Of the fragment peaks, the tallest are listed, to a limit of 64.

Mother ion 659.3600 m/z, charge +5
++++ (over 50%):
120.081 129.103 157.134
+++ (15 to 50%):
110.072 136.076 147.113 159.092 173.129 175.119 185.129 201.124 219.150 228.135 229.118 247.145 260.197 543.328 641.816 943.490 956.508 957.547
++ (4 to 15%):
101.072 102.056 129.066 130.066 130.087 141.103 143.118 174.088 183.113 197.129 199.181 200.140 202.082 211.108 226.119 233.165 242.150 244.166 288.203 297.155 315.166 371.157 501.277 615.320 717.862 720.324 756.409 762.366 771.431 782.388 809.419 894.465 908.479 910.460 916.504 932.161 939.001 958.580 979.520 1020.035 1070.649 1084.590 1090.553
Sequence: ALNSIIDVYHKYSLIKGNFHAVYRDDLK, 90%
Formula: C152H234N40O42; Monoisotopic mass: 3291.7404 Da; Precursor error: +7.0 ppm; Matched intensity: 45%; Backbone bonds with an ion: 10 of 27; Protein match: Protein S100-A8 (S100A8, P05109); Protein positions: 8-35
Interpreted peaks: 147.113 -> y1, 260.197 -> y2, 809.419 -> y6, 908.479 -> y7, 979.520 -> y8, 717.862 -> y12++, 1020.035 -> y17++, 894.465 -> y22+++, 932.161 -> y23+++, 185.129 -> b2, 129.103 -> y1-H2O, 130.087 -> y1-NH3, 315.166 -> y5-NH3++, 157.134 -> a2, 110.072 -> imm H, 120.081 -> imm F, 136.076 -> imm Y

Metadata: Biological source: Homo sapiens. Conditions of this sample: material: peripheral blood mononuclear cells; treatment: inflammatory stimulation; extract: nuclear proteins; method: Q Exactive LC-MS/MS. Protease for the digest: trypsin. The fragments were produced by HCD.